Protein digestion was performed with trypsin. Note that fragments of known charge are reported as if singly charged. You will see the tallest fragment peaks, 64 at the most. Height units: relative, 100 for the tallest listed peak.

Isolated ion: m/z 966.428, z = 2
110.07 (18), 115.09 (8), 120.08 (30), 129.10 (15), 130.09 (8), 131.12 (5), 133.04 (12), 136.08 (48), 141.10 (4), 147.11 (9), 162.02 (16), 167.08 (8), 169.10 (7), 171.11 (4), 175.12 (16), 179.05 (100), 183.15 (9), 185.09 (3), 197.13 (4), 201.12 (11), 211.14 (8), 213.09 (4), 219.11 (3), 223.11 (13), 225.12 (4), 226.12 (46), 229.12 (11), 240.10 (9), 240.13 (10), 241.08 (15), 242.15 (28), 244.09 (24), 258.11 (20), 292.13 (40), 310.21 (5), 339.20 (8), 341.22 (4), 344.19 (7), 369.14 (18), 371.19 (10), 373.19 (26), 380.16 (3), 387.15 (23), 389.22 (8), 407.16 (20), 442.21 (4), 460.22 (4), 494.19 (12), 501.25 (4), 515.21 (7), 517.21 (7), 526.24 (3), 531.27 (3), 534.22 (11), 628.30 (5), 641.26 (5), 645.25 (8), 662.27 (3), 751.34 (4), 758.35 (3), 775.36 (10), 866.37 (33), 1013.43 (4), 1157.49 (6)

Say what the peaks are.
179.05 → y1 +C(cam)
292.13 → y2 +I
407.16 → y3 +D
1157.49 → y9
242.15 → b2 +IQ
371.19 → b3 +E
628.30 → b5 +EQ
775.36 → b6 +F
517.21 → y4-18
225.12 → b2-17
369.14 → int(QEE-18)
373.19 → int(QFP)
387.15 → int(QEE)
460.22 → int(PQFS)
494.19 → int(SYQD)
501.25 → int(QFPQ)
534.22 → int(EEQF)
751.34 → int(PQFSYQ)
120.08 → imm F
133.04 → imm C(cam)
136.08 → imm Y

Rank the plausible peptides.
1. IQEEQFPQFSYQDIC(cam) (0.99)